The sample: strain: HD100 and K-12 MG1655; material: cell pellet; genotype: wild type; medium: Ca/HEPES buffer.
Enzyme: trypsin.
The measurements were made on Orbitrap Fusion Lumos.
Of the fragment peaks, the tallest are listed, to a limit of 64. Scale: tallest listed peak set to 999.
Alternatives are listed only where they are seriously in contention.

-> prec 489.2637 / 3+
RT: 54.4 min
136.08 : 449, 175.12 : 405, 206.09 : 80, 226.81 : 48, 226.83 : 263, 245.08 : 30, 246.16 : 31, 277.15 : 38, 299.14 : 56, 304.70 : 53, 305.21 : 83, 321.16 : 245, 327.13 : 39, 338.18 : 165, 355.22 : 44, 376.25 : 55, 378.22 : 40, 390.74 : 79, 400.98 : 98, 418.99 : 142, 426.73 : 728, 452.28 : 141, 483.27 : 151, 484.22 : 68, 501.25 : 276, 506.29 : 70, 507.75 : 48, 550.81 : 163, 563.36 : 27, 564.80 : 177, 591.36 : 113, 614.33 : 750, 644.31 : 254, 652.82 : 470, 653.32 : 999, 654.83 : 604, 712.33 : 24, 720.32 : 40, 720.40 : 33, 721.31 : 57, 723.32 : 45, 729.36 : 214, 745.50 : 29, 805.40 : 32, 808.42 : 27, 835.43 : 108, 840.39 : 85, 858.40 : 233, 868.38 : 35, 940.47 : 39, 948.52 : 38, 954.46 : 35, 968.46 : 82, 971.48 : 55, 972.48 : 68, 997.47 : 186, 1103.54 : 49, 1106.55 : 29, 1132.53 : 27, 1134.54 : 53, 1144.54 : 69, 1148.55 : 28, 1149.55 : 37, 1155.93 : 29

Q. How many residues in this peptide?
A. The peptide is 8 residues long.

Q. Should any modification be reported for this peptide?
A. Yes, the peptide carries a TMTpro tag on the N-terminus.

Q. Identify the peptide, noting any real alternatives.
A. [TMTpro]-FREDLYYR - confident

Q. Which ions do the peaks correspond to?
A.
m/z 175.12: y1 +R
m/z 338.18: y2 +Y
m/z 501.25: y3 +Y
m/z 614.33: y4 +L
m/z 729.36: y5 +D
m/z 858.40: y6 +E
m/z 507.75: y7 2+ +R
m/z 452.28: b1 +[TMTpro]-F
m/z 304.70: b2 2+ +R
m/z 426.73: b4 2+ +ED
m/z 483.27: b5 2+ +L
m/z 564.80: b6 2+ +Y
m/z 321.16: y2-NH3
m/z 484.22: y3-NH3
m/z 712.33: y5-NH3
m/z 840.39: y6-H2O
m/z 997.47: y7-NH3
m/z 591.36: b2-NH3
m/z 720.40: b3-NH3
m/z 835.43: b4-NH3
m/z 948.52: b5-NH3
m/z 245.08: internal ED
m/z 277.15: internal LY
m/z 299.14: internal YY-CO
m/z 327.13: internal YY
m/z 136.08: imm Y
m/z 305.21: intact tag

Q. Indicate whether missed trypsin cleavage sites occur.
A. 1 altogether: after R2.